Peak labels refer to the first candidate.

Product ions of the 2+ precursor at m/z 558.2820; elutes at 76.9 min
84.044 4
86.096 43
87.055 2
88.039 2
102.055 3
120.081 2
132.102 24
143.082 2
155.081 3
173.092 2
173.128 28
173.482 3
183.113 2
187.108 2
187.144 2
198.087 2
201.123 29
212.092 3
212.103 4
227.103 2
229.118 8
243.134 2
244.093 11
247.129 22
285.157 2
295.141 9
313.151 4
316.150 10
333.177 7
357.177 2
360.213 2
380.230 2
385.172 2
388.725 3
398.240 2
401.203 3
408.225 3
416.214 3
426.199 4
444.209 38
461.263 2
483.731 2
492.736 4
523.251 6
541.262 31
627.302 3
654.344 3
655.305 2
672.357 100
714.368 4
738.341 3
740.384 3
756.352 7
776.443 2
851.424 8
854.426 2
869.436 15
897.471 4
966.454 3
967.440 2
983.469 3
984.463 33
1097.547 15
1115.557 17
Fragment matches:
132.102  y1 +L
247.129  y2 +D
360.213  y3 +L
461.263  y4 +T
672.357  y7 +PGG
201.123  b2 +SL
316.150  b3 +D
444.209  b4 +Q
541.262  b5 +P
655.305  b7 +GG
756.352  b8 +T
869.436  b9 +L
984.463  b10 +D
229.118  y2-H2O
654.344  y7-H2O
183.113  b2-H2O
426.199  b4-H2O
523.251  b5-H2O
738.341  b8-H2O
851.424  b9-H2O
966.454  b10-H2O
967.440  b10-NH3
173.128  a2
416.214  a4
1115.557  precursor
155.081  int. PG
212.103  int. PGG
244.093  int. DQ
313.151  int. PGGT
357.177  int. LDQ
84.044  imm(Q-NH3)
86.096  imm(L/I)
88.039  imm(D)
Ranked matches:
1) SLDQPGGTLDL	confident
Modified residues: none; Formula: C47H78N12O19; Explained intensity: 82%; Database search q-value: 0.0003; Precursor neutral mass: 1114.549 Da

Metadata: Organism(s): Homo sapiens. The sample: run type: fraction series; strain: SK-N-MC expressing HLA-A*02:01; material: cells; health: Ewing sarcoma; treatment: untreated; extract: HLA class I peptides (bb7.2 immunoprecipitation); fraction: 1. The peptides were analyzed without enzymatic digestion. Instrument of acquisition: Orbitrap Fusion.